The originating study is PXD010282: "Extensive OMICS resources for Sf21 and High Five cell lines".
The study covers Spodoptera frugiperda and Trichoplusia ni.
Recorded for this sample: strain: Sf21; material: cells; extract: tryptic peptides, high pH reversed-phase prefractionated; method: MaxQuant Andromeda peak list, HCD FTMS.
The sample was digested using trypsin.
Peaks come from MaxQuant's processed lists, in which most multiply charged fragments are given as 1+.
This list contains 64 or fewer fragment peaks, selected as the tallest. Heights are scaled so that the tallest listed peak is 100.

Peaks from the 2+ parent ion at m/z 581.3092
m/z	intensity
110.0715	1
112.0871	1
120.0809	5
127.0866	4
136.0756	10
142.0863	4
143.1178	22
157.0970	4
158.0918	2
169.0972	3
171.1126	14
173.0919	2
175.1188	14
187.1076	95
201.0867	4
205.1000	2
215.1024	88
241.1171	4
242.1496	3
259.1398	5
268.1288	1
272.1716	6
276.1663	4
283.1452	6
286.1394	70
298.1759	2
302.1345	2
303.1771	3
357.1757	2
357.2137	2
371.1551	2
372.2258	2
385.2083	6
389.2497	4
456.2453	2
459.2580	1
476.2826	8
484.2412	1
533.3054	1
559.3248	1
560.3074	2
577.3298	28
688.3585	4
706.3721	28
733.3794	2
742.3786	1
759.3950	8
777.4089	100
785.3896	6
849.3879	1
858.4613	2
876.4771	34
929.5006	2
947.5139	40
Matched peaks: y1 at 175.1188, y2 at 276.1663, y3 at 389.2497, y4 at 476.2826, y5 at 577.3298, y6 at 706.3721, y7 at 777.4089, y8 at 876.4771, y9 at 947.5139, b2 at 215.1024, b3 at 286.1394, b4 at 385.2083, b5 at 456.2453, y1-17 at 158.0918, y2-17 at 259.1398, y3-17 at 372.2258, y4-17 at 459.2580, y5-18 at 559.3248, y5-17 at 560.3074, y6-18 at 688.3585, y7-18 at 759.3950, y8-18 at 858.4613, y9-18 at 929.5006, b3-18 at 268.1288, a2 at 187.1076, a4 at 357.2137, internal-VA-28 at 143.1178, internal-VA at 171.1126, internal-AE-28 at 173.0919, internal-AE at 201.0867, internal-AVA at 242.1496, internal-AET at 302.1345, immonium R-17 at 112.0871
Potential peptides:
- DVAVAETSLTR	99%
PTMs: none | Calculated monoisotopic mass: 1160.6037 Da | Share of listed intensity explained: 90% | Bonds covered: 9 of 10 | Precursor neutral mass: 1160.604 Da